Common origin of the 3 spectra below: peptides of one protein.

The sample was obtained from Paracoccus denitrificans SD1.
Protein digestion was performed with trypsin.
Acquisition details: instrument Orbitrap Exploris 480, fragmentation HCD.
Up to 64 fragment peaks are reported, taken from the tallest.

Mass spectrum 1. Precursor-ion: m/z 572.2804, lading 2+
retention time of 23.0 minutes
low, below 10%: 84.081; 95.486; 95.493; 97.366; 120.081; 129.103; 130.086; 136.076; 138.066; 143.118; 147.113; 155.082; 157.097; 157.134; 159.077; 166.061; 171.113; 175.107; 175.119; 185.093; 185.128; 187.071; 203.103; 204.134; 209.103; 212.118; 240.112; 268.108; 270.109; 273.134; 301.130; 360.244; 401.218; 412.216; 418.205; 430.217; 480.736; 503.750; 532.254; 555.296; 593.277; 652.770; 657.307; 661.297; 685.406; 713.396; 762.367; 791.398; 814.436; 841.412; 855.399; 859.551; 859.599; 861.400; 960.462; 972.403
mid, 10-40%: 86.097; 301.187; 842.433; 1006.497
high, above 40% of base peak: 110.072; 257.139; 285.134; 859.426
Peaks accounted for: [(859.426, "y9"), (257.139, "a2"), (285.134, "b2"), (110.072, "imm(H)"), (86.097, "imm(L/I)"), (1006.497, "y10"), (175.119, "y1"), (143.118, "internal GL-CO"), (430.217, "y9 2+"), (762.367, "y8"), (171.113, "internal GL"), (120.081, "imm(F)"), (503.750, "y10 2+"), (159.077, "internal GE-CO"), (841.412, "y9-H2O"), (187.071, "internal GE"), (157.097, "internal PS-CO"), (185.093, "internal PS"), (418.205, "y4")]
Top candidate: HFPSSGLGGER (secure, 99%)

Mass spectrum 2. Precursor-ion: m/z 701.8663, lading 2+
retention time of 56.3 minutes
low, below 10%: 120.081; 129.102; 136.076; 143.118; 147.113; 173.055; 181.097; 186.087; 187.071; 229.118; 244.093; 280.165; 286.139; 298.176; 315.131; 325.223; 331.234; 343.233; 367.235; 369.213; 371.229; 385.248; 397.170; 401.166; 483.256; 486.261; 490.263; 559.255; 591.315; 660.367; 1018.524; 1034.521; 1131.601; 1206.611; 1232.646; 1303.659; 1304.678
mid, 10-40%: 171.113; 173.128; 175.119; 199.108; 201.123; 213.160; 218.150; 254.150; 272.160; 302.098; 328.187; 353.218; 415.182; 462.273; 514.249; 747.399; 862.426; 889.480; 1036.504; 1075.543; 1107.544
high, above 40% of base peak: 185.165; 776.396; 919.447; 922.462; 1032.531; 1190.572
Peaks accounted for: [(185.165, "a2"), (776.396, "y7"), (1190.572, "y11"), (213.160, "b2"), (889.480, "y8"), (1075.543, "y10"), (302.098, "internal DGE"), (201.123, "y2-NH3"), (415.182, "internal LDGE"), (462.273, "y4"), (218.150, "y2"), (328.187, "b3"), (514.249, "b5"), (147.113, "y1"), (331.234, "y3"), (286.139, "internal LDG"), (591.315, "y5"), (129.102, "y1-H2O"), (315.131, "internal GQE"), (1018.524, "y9"), (1303.659, "y12")]
Top candidate: VLDGEIGQEMLAK (secure, 99%)
Apparently also in the isolation window: VATVLGDSGISIDR, 2+, precursor 701.88. Ions: b2 171.113, y1 175.119, b3 272.160, b4 371.229, y4 490.263, y6 660.367, y7 747.399, y8 862.426, y9 919.447, y10 1032.531, y11 1131.601, y12 1232.646

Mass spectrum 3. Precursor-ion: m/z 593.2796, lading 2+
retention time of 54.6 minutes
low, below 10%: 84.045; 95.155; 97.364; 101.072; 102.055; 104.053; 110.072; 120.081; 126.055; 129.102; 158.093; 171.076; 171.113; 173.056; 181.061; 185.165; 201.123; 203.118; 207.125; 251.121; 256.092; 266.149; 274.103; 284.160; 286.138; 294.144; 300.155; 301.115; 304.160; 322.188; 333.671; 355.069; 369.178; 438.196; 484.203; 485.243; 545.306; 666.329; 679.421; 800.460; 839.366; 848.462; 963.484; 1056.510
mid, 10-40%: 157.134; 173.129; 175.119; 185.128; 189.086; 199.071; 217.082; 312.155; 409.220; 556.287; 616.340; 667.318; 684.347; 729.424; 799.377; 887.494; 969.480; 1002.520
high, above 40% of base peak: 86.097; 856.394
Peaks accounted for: [(86.097, "imm(L/I)"), (856.394, "y7"), (684.347, "y5"), (556.287, "y4"), (409.220, "y3"), (199.071, "b2-H2O"), (799.377, "y6"), (175.119, "y1"), (969.480, "y8"), (312.155, "b3-H2O"), (217.082, "b2"), (189.086, "a2"), (173.129, "internal SL-CO"), (667.318, "y5-NH3"), (322.188, "y2"), (120.081, "imm(F)"), (369.178, "b4-H2O"), (102.055, "a1"), (286.138, "internal LGD"), (84.045, "imm(E-H2O)"), (484.203, "b5-H2O"), (839.366, "y7-NH3"), (173.056, "internal GD"), (485.243, "y8 2+"), (101.072, "imm(Q)"), (171.113, "internal LG"), (333.671, "y5-H2O 2+"), (301.115, "internal GDQ"), (1056.510, "y9"), (201.123, "internal SL"), (158.093, "y1-NH3")]
Top candidate: ESLGDQFSFR (secure, 99%)
Apparently also in the isolation window: ALDSALAQIER, 2+, precursor 593.82. Ions: b2 185.128, b3 300.155, y2 304.160, y4 545.306, y5 616.340, y6 729.424, y7 800.460, y8 887.494, y9 1002.520

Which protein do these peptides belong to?
TRAP dicarboxylate transporter, DctP subunit (Pden_4715, A1BB82).

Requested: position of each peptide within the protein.
ESLGDQFSFR (48-57), HFPSSGLGGER (58-68), VLDGEIGQEMLAK (114-126).

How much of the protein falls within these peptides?
In residues: 34 of 322, or 11%.